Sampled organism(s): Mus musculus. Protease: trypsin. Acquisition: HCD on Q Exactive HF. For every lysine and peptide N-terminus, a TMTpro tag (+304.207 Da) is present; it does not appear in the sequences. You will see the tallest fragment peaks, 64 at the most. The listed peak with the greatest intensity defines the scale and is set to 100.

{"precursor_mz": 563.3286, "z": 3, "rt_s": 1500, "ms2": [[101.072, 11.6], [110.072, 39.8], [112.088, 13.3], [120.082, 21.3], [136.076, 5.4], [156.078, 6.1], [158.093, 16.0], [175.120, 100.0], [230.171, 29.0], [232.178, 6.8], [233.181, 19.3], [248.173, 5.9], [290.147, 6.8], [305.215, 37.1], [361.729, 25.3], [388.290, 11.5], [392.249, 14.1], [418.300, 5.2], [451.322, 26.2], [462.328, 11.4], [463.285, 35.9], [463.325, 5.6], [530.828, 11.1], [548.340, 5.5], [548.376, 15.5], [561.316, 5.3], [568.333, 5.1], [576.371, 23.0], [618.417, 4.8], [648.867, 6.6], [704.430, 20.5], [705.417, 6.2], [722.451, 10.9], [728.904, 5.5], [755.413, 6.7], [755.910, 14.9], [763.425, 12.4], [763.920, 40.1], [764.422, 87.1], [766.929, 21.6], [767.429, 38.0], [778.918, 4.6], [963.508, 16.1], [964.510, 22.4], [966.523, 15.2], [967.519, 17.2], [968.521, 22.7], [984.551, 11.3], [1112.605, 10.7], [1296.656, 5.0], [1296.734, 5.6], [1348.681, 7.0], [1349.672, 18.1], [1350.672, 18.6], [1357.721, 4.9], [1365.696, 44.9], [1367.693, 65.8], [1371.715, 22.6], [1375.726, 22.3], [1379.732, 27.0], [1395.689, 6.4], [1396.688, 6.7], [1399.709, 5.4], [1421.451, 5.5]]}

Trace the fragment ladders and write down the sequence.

The precursor at m/z 563.3286 with charge 3+ has a neutral mass of 1686.964 Da.

y series | from C-terminus | start H2O + H+ (19.018):
y1 175.120: +156.102 = R
y2 290.147: +115.027 = D
y3 722.451: +432.304 = K(+304.21)
y5 984.551: +262.100 = maybe D + F, or M + M; order not shown
y6 1112.605: +128.054 = Q
y8 1296.734: +184.129 = maybe A + L/I; order not shown
From the final y ion to the whole peptide (MH+): 391.24 = S with the terminal +304.21

b series, read from the N-terminus, starting from a proton (1.007):
b1 392.249: +391.242 = S with the terminal +304.21
b2 463.285: +71.036 = A
b3 576.371: +113.086 = L/I
b4 704.430: +128.059 = Q
b6 966.523: +262.093 = maybe D + F, or M + M; order not shown
Delta mass, final b ion to full peptide (MH+ minus water): 703.44 = an open gap

From these steps alone: SALQ[gap 262.093]KDR. Any L could be I.

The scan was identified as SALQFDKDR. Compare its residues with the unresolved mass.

262.093: FD, 262.095 by calculation
The peptide's calculated mass is 1686.955 Da.

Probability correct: 99%
Ion assignments: 175.120: y1, 305.215: tag ion, 463.285: b2, 361.729: y3++, 576.371: b3, 120.082: immonium F, 704.430: b4, 967.519: y5-NH3, 158.093: y1-NH3, 548.376: a3, 966.523: b6, 392.249: b1, 112.088: immonium R-NH3, 101.072: immonium Q, 984.551: y5, 722.451: y3, 1112.605: y6, 290.147: y2, 648.867: y8++, 1296.734: y8